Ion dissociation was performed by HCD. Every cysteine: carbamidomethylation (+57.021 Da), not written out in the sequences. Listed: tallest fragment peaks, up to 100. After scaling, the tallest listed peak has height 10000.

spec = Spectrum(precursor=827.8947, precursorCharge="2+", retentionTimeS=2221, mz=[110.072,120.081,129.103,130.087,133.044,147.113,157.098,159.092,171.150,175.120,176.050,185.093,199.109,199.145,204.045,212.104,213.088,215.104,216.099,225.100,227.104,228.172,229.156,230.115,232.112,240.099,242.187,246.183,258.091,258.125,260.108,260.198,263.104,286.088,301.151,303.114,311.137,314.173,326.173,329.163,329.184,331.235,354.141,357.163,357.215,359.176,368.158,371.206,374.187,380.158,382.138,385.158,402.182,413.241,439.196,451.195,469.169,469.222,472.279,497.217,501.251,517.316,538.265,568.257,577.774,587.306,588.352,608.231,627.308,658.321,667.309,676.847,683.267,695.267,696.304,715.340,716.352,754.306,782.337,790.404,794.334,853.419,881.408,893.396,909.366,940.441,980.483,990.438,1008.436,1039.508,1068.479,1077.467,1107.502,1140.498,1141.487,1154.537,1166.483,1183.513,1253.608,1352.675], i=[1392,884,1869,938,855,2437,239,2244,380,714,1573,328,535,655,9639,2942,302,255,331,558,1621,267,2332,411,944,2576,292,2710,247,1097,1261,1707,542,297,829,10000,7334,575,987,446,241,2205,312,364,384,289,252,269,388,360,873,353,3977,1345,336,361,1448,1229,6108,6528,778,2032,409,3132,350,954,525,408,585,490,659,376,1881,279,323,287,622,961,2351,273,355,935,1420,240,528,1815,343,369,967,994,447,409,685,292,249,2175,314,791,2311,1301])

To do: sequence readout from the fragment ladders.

The 2+ precursor ion, m/z 827.8947, has neutral mass 1653.775 Da.

The y series is read from the C-terminus and starts from water plus a proton (19.018):
y1 147.113: +128.095 = K
y2 246.183: +99.070 = V
y4 472.279: +226.096 = a gap that may be E + P (this step gives no order)
y5 587.306: +115.027 = D
y6 716.352: +129.046 = E
y8 940.441: +224.089 = a gap that may be H + S (this step gives no order)
y9 1039.508: +99.067 = V
y10 1154.537: +115.029 = D
y11 1253.608: +99.071 = V
y12 1352.675: +99.067 = V
MH+ exceeds the last y ion by 302.11, corresponding to residues not identified by this step

b series, read from the N-terminus, starting from a proton (1.007):
b1 204.045: +203.038 = C(+57.02) with the terminal +43.01
b2 303.114: +99.069 = V
b3 402.182: +99.068 = V
b4 501.251: +99.069 = V
b? 1068.479: +567.228 = residues not identified by this step
b? 1183.513: +115.034 = D

What the steps support is [+43.0058]-CVVVDV[gap 224.089]ED[gap 226.096]VK; they leave the rest open.

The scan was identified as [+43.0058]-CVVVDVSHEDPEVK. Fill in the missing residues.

The gap of 224.089 is SH, calculated 224.091.
The gap of 226.096 is PE, calculated 226.095.
Whole peptide: calculated 1653.767 Da, measured 1653.775.

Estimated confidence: secure
Interpreted peaks: 147.113 is y(1), 246.183 is y(2), 472.279 is y(4), 587.306 is y(5), 716.352 is y(6), 940.441 is y(8), 1039.508 is y(9), 1154.537 is y(10), 577.774 is y(10)++, 1253.608 is y(11), 627.308 is y(11)++, 1352.675 is y(12), 676.847 is y(12)++, 204.045 is b(1), 303.114 is b(2), 402.182 is b(3), 501.251 is b(4), 1068.479 is b(9), 1183.513 is b(10), 129.103 is y(1)-H2O, 130.087 is y(1)-NH3, 228.172 is y(2)-H2O, 229.156 is y(2)-NH3, 357.215 is y(3)-H2O, 696.304 is b(12)-H2O++, 176.050 is a(1), 374.187 is a(3), 171.150 is internal VV-CO, 185.093 is internal DP-CO, 199.109 is internal PE-CO, 199.145 is internal VV, 213.088 is internal DP, 215.104 is internal VD, 225.100 is internal SH, 227.104 is internal PE, 314.173 is internal VVD, 326.173 is internal PEV, 354.141 is internal SHE, 382.138 is internal HED, 413.241 is internal VVVD, 439.196 is internal DVSH, 469.169 is internal SHED, 110.072 is imm H, 133.044 is imm C(cam)